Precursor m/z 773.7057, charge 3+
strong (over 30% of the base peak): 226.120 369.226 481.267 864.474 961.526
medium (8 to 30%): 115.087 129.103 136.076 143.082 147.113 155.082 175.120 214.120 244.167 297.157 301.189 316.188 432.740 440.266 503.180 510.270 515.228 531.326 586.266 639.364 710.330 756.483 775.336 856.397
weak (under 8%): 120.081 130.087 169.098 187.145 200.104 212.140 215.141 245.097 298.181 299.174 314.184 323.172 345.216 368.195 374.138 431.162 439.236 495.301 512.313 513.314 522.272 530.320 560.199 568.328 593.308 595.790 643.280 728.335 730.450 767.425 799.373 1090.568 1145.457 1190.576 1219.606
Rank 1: AAAPQAW[+31.9898]AGPM[+15.9949]EEPPQAQAPPR [likely, 75%] or AAAPQAW[+31.9898]AGP[+15.9949]MEEPPQAQAPPR [long shot, 15%]
Protein: Drebrin (DBN1, Q16643); Residues: 391-412; Protein's organism: Homo sapiens; Observed mass: 2318.095 Da
Fragment matches (top candidate):
115.087: a2
143.082: b2
155.082: internal GP
169.098: internal AP
175.120: y1
200.104: internal QA
214.120: b3
226.120: internal PQ
245.097: internal PM[+15.9949]
297.157: internal APQ
323.172: internal PPQ
368.195: internal AAPQ
369.226: y3
374.138: internal PM[+15.9949]E
431.162: internal GPM[+15.9949]E
432.740: y8^2
439.236: b5
440.266: y4
481.267: y9^2
503.180: internal PM[+15.9949]EE
510.270: b6
515.228: internal PQAW[+31.9898]
522.272: internal PPQAQ
568.328: y5
586.266: internal PQAW[+31.9898]A
593.308: internal PPQAQA
639.364: y6
710.330: b7-H2O
728.335: b7
767.425: y7
799.373: b8
856.397: b9
864.474: y8
961.526: y9
1090.568: y10
1219.606: y11

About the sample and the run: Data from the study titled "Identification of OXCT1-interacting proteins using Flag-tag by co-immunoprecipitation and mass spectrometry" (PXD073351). Taxonomy: Homo sapiens. Conditions of this sample: strain: Huh7; material: cells; extract: Flag immunoprecipitate, in-gel trypsin digest. The proteins were cleaved with trypsin. Peptides were fragmented with HCD and the spectra were recorded on Q Exactive HF-X.